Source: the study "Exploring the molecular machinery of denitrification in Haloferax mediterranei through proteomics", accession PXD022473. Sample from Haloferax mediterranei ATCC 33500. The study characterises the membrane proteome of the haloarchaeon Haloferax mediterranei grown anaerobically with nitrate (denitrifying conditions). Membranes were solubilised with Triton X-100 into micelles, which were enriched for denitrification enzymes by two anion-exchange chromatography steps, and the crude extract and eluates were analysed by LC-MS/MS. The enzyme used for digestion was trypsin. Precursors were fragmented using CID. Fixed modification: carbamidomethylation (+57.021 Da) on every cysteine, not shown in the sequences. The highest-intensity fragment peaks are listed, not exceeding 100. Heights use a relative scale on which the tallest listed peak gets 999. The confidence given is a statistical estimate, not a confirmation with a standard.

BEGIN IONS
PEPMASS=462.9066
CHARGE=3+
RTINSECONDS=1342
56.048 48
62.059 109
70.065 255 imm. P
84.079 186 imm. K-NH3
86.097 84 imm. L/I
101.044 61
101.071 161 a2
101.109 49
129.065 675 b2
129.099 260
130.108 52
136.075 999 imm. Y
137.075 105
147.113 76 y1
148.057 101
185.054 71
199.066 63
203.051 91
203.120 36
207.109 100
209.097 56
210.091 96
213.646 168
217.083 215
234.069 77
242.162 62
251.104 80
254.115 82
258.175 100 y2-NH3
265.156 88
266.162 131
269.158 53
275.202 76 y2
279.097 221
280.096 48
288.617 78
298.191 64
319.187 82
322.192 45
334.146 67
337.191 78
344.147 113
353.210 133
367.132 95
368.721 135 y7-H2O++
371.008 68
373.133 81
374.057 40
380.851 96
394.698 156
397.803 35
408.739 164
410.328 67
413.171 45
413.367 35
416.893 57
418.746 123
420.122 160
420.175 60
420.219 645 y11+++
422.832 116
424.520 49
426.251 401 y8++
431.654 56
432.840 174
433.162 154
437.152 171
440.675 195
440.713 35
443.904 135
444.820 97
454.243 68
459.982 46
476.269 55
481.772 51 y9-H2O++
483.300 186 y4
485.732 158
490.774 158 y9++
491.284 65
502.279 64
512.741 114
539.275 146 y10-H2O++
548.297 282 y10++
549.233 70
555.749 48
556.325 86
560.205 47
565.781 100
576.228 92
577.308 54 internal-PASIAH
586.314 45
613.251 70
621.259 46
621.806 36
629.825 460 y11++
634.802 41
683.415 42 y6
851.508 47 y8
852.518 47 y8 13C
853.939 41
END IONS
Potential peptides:
#1 GAYDEPASIAHKK (99%)
Modifications: none
Formula: C61H95N17O20
Calculated monoisotopic mass: 1385.6939 Da
Precursor mass error: +2.9 ppm
Explained intensity: 43%
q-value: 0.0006
Source protein: proline dehydrogenase (yusM, I3R1E5)
Protein's organism: Haloferax mediterranei
Order not fixed by the main ion series: G1-A2, P6-A7, S8-I9, A10-H11